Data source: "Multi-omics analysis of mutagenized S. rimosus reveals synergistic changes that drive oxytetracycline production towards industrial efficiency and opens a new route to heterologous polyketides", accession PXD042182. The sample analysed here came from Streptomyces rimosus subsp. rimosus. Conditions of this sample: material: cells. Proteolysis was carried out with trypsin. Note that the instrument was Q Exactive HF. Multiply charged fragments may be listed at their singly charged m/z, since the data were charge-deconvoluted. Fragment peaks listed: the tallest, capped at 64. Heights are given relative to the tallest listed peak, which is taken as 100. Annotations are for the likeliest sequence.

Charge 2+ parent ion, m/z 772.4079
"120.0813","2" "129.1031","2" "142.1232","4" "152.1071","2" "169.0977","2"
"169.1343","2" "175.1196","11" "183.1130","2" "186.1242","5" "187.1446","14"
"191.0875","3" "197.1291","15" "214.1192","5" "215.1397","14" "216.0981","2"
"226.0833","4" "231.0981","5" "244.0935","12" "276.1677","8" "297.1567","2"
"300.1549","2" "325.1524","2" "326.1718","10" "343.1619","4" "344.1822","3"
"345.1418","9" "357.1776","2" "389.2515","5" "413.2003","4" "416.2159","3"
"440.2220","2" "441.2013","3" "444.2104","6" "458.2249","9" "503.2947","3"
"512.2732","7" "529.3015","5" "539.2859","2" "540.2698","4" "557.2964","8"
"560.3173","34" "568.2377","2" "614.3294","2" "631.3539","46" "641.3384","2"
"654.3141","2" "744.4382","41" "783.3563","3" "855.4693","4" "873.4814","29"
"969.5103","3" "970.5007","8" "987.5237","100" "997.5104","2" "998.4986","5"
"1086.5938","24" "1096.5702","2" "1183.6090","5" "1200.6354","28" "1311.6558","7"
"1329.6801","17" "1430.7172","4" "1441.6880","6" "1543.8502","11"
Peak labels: 175.1196 (y1+); 186.1242 (int(NV-CO)); 187.1446 (a2+); 197.1291 (b2-H2O+); 214.1192 (int(NV)); 215.1397 (b2+); 216.0981 (int(EN-CO)); 226.0833 (int(EN-H2O)); 231.0981 (int(TE)); 244.0935 (int(EN)); 276.1677 (y2+); 325.1524 (int(ENV-H2O)); 326.1718 (b3-H2O+); 343.1619 (int(ENV)); 344.1822 (b3+); 345.1418 (int(TEN)); 357.1776 (int(NEL)); 389.2515 (y3+); 441.2013 (b4-NH3+); 444.2104 (int(TENV)); 458.2249 (b4+); 503.2947 (y4+); 529.3015 (a5+); 539.2859 (b5-H2O+); 540.2698 (b5-NH3+); 557.2964 (b5+); 560.3173 (y5+); 614.3294 (y6-NH3+); 631.3539 (y6+); 654.3141 (b6-NH3+); 744.4382 (y7+); 783.3563 (b7-NH3+); 855.4693 (y8-H2O+); 873.4814 (y8+); 969.5103 (y9-H2O+); 970.5007 (y9-NH3+); 987.5237 (y9+); 1086.5938 (y10+); 1183.6090 (y11-NH3+); 1200.6354 (y11+); 1329.6801 (y12+); 1430.7172 (y13+)
Best match: LTENVNELAGNLTR (firm, 99%)
Modified residues: none
Formula: C64H110N20O24
Precursor mass error: +0.7 ppm
Share of listed intensity explained: 87%
Bonds covered: 13 of 13
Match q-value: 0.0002
From protein: histidine kinase (barA1, A0ABY3YRU7)
Stretches of unproven order: none